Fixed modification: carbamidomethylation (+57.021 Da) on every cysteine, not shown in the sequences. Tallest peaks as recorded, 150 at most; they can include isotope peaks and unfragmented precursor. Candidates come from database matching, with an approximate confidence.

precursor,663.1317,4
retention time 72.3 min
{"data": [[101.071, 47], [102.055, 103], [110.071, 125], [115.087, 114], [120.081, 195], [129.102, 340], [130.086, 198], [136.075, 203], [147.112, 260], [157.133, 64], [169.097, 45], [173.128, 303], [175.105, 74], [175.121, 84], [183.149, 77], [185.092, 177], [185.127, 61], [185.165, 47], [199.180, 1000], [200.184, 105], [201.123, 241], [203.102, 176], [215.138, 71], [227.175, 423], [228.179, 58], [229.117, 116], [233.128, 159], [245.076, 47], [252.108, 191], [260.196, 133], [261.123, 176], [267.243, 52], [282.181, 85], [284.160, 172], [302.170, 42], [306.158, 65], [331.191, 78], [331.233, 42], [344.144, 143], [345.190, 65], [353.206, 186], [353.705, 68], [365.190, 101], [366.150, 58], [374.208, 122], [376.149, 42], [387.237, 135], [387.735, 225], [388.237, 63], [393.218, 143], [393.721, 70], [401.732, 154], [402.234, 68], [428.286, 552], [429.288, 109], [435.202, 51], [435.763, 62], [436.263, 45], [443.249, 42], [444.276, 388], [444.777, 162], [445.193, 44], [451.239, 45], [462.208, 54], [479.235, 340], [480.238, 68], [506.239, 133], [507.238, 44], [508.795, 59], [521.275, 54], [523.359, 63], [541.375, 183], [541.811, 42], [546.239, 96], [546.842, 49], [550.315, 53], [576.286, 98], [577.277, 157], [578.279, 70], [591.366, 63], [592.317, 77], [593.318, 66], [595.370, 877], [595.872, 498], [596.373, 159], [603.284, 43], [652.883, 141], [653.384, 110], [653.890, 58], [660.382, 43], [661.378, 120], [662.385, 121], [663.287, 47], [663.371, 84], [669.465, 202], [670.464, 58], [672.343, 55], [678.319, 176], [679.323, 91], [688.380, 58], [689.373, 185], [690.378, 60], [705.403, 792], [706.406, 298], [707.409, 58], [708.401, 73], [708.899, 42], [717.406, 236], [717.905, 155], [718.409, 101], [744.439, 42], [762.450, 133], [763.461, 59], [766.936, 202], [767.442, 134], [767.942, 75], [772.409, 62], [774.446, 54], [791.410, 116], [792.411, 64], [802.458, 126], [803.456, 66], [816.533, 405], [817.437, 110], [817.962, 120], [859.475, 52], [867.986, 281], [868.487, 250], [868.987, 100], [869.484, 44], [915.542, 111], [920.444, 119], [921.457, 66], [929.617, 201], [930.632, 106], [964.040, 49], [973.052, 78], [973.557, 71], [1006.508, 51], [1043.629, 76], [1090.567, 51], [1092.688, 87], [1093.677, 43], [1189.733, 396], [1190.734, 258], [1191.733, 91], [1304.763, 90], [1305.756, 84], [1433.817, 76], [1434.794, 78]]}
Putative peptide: LILNHNPLTTVEDPYLFKLPALK
Certainty: 99%
Next best: none found
Observed mass: 2648.498 Da; Residues the ladder does not order: L3-H5
Marked peaks: 147.112 y1, 260.196 y2, 331.233 y3, 428.286 y4, 541.375 y5, 669.465 y6, 816.533 y7, 929.617 y8, 1092.688 y9, 546.842 y9 2+, 1189.733 y10, 595.370 y10 2+, 1304.763 y11, 652.883 y11 2+, 717.406 y12 2+, 766.936 y13 2+, 867.986 y15 2+, 973.052 y17 2+, 227.175 b2, 591.366 b5, 705.403 b6, 353.206 b6 2+, 802.458 b7, 401.732 b7 2+, 915.542 b8, 508.795 b9 2+, 129.102 y1-H2O, 130.086 y1-NH3, 708.401 y12-H2O 2+, 859.475 y15-NH3 2+, 688.380 b6-NH3, 393.218 b7-NH3 2+, 550.315 b10-H2O 2+, 199.180 a2, 157.133 AL-CO internal, 169.097 PA internal, 173.128 TV-CO internal, 185.092 TT-H2O internal, 185.127 AL internal, 201.123 TV internal, 203.102 TT internal, 215.138 LT internal, 229.117 VE internal, 233.128 PY-CO internal, 245.076 ED internal, 252.108 NH internal, 261.123 PY internal, 282.181 LPA internal, 284.160 TTV-H2O internal, 302.170 TTV internal, 344.144 VED internal, 365.190 LNH internal, 366.150 NHN internal, 374.208 PYL internal, 376.149 DPY internal, 445.193 TVED internal, 479.235 LNHN internal, 521.275 PYLF internal, 762.450 PYLFKL internal, 102.055 imm E, 110.071 imm H, 120.081 imm F, 136.075 imm Y, 200.184 a2 isotope, 228.179 b2 isotope, 353.705 b6 2+ isotope, 393.721 b7-NH3 2+ isotope, 402.234 b7 2+ isotope, 429.288 y4 isotope, 480.238 LNHN internal isotope, 595.872 y10 2+ isotope, 596.373 y10 2+ 2nd isotope, 653.384 y11 2+ isotope, 653.890 y11 2+ 2nd isotope, 670.464 y6 isotope, 706.406 b6 isotope, 707.409 b6 2nd isotope, 708.899 y12-H2O 2+ isotope, 717.905 y12 2+ isotope, 718.409 y12 2+ 2nd isotope, 767.442 y13 2+ isotope, 767.942 y13 2+ 2nd isotope, 803.456 b7 isotope, 868.487 y15 2+ isotope, 868.987 y15 2+ 2nd isotope, 869.484 y15 2+ 3rd isotope, 973.557 y17 2+ isotope, 1190.734 y10 isotope, 1191.733 y10 2nd isotope, 1305.756 y11 isotope

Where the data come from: Species: Homo sapiens. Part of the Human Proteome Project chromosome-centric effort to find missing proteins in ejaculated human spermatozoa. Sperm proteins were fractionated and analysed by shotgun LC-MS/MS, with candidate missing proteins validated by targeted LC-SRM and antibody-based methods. The sample: material: ejaculated spermatozoa. The digestion used trypsin. Fragmented using HCD.